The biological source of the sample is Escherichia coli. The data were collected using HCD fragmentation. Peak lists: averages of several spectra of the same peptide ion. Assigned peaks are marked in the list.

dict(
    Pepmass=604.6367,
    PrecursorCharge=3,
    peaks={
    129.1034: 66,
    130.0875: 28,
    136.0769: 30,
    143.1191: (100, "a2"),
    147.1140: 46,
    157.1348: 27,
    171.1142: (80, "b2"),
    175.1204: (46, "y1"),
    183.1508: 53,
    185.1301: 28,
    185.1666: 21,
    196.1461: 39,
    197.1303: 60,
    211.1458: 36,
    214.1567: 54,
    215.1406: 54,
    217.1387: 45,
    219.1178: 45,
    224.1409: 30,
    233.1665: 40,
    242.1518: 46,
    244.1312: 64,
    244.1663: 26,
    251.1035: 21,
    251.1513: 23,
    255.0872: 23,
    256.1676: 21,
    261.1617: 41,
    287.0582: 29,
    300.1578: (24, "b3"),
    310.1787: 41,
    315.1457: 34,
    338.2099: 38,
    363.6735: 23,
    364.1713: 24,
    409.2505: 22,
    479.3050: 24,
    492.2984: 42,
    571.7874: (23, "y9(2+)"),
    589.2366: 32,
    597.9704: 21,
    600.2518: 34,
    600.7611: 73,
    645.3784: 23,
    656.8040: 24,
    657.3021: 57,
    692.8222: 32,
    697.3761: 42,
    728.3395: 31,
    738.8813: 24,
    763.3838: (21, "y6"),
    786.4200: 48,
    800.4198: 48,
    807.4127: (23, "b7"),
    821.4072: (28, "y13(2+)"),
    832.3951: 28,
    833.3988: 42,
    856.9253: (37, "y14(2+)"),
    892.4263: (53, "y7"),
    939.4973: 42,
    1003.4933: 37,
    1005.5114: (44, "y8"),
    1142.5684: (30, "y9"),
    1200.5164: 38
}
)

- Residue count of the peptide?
  Residues: 15.

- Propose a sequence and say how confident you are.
  VAEIEQHIEELQSMR
Certainty: secure, 99%

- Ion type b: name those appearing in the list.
  b2, b3 and b7.

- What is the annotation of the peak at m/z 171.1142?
  The ion observed at m/z 171.1142 is b2. It represents the first 2 residues (VA), charge 1+.

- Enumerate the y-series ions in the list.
  y1, y6, y7, y8, y9, y13 and y14.